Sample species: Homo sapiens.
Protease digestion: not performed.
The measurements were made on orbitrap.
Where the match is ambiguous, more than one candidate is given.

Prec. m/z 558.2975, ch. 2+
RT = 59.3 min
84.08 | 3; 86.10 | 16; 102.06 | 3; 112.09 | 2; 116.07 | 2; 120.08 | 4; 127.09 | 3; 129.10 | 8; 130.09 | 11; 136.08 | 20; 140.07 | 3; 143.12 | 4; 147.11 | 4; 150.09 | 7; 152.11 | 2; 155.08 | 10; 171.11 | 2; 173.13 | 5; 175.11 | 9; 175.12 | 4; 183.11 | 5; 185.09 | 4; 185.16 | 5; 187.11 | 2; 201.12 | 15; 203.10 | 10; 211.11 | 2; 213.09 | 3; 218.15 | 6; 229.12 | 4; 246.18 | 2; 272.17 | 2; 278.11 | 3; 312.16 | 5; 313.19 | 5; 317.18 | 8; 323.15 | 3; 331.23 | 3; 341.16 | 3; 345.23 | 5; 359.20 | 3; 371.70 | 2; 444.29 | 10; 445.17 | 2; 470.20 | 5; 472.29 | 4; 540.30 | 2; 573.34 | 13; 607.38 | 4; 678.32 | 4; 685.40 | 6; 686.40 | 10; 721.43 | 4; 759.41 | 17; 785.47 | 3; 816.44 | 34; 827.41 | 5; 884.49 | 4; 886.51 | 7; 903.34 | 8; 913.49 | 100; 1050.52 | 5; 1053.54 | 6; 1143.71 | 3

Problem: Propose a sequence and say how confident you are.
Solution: TTPGWEVAVR (0.99)

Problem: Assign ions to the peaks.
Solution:
m/z 175.12: y_1
m/z 345.23: y_3
m/z 444.29: y_4
m/z 573.34: y_5
m/z 759.41: y_6
m/z 816.44: y_7
m/z 913.49: y_8
m/z 203.10: b_2
m/z 371.70: y_6-NH3²⁺
m/z 185.09: b_2-H2O
m/z 175.11: a_2
m/z 127.09: int(PG-CO)
m/z 143.12: int(VA-CO)
m/z 155.08: int(PG)
m/z 171.11: int(VA)
m/z 201.12: int(EV-CO)
m/z 211.11: int(EV-H2O)
m/z 229.12: int(EV)
m/z 341.16: int(PGW)
m/z 102.06: imm(E)
m/z 112.09: imm(R-NH3)

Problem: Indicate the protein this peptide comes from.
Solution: E3 ubiquitin-protein ligase UBR4 (UBR4, Q5T4S7), residues 25 to 34.